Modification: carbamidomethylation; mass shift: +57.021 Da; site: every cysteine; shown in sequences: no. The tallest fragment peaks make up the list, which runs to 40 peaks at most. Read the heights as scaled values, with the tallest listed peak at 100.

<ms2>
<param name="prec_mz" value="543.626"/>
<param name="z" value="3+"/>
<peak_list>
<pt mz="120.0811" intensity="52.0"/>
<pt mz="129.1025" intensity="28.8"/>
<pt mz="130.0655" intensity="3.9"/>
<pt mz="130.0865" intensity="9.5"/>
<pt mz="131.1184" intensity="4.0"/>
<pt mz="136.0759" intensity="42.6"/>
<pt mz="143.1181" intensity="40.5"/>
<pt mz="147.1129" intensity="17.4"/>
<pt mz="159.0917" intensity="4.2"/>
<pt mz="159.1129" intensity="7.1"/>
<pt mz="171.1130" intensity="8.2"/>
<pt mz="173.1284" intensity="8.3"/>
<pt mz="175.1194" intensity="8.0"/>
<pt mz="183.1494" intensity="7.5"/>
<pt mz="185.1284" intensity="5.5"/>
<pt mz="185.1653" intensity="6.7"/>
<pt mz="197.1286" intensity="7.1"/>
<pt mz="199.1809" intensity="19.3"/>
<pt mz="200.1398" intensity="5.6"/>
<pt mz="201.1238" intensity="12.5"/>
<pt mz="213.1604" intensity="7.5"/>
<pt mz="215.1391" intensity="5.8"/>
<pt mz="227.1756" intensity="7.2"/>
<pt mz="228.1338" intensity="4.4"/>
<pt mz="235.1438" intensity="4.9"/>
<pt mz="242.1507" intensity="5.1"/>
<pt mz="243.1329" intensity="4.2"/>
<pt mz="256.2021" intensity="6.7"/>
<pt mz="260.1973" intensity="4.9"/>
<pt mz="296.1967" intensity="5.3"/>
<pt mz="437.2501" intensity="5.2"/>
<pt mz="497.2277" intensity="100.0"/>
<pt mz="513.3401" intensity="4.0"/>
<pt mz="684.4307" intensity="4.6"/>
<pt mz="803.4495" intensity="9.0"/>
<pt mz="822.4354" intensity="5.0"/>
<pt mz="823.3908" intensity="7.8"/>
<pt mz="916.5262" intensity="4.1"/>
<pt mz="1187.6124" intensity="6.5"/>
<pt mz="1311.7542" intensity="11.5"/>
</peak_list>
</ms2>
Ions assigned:
147.11  y1 +K
260.20  y2 +L
822.44  y7
1187.61  y10 +HDI
227.18  b2 +LL
129.10  y1-H2O
130.09  y1-NH3
296.20  b3-H2O
199.18  a2
120.08  Imm-F
Match: LLSQHDISFQEALK
Conf.: 0.90
Molecular formula: C73H117N19O23; Theoretical neutral mass: 1627.8570 Da; Bonds covered: 5 of 13; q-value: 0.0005; Stretches of unproven order: S3-Q4, H5-I7, S8-A12

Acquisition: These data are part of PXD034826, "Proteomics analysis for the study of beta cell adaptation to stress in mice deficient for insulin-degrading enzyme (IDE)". The sample under study is from Mus musculus. Sample conditions: strain: NOD; material: pancreatic islets. Digest: trypsin. Tandem mass spectra were obtained on timsTOF. Note that fragments of known charge are reported as if singly charged.